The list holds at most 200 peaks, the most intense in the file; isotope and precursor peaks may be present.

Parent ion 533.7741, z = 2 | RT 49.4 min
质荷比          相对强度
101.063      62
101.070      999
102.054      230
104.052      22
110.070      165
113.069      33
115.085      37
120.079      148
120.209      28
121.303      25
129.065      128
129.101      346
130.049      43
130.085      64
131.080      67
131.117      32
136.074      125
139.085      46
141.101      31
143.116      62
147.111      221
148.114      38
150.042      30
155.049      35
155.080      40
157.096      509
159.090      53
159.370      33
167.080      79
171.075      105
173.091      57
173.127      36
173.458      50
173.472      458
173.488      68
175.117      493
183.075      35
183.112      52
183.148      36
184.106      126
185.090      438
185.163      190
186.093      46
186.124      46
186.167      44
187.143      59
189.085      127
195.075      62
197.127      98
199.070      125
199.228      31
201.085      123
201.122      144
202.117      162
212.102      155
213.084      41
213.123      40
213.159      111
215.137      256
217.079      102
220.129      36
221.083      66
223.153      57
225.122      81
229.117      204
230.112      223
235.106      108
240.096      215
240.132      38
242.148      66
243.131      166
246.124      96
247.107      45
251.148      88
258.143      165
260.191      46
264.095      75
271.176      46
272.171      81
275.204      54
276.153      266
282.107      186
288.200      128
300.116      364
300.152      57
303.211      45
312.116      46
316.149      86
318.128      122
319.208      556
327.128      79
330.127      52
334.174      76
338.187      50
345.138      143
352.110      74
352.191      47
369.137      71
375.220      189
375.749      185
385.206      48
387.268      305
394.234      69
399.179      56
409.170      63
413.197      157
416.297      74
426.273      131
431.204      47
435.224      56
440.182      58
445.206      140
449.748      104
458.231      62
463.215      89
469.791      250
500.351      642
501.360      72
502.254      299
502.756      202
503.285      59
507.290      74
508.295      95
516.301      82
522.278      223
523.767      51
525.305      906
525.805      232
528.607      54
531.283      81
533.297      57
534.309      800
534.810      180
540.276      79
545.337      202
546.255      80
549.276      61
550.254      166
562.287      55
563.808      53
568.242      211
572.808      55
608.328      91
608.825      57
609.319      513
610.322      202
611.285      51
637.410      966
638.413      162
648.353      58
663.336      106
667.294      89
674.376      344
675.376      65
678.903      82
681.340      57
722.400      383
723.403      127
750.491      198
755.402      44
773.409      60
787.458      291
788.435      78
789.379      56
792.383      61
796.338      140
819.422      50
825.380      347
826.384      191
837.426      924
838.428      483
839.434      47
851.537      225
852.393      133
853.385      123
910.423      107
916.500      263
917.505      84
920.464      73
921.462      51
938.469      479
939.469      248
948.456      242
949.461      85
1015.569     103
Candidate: (+57.02)-ATDISFVEK (85%); anything else (15%)
Molecular formula: C47H75N11O17; Precursor mass error: -0.6 ppm; Cleavages seen: 7 of 8; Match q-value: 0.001; Protein match: Myosin-11-like isoform X1 (ROHU_015601, A0A498NNZ3); Species: Labeo rohita
Peak assignments: y1 (147.11); y2 (276.15); y3 (375.22); y5 (609.32); y6 (722.40); y7 (837.43); y8 (938.47); b1 (129.07); b2 (230.11); b3 (345.14); y1-H2O (129.10); y1-NH3 (130.09); y2-H2O (258.14); y7-H2O (819.42); y8-H2O (920.46); b2-H2O (212.10); b3-H2O (327.13); a1 (101.07); a2 (202.12); internal-DIS (316.15); internal-SFV (334.17); internal-DISF (463.22); E immonium (102.05); F immonium (120.08); y1+i (148.11); y5+i (610.32); y6+i (723.40); y7+i (838.43); y7+2i (839.43); y8-H2O+i (921.46); y8+i (939.47)

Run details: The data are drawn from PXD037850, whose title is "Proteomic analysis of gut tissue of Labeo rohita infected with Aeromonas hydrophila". Sample: Labeo rohita. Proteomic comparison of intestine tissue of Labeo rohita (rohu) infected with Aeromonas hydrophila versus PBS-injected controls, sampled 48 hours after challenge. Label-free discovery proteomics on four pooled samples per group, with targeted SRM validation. The sample: material: intestine tissue; treatment: vehicle (PBS injection); time: 48 hours post infection. The protein sample was treated with trypsin for digestion. For these measurements the instrument was Orbitrap Fusion and fragmentation was done by HCD.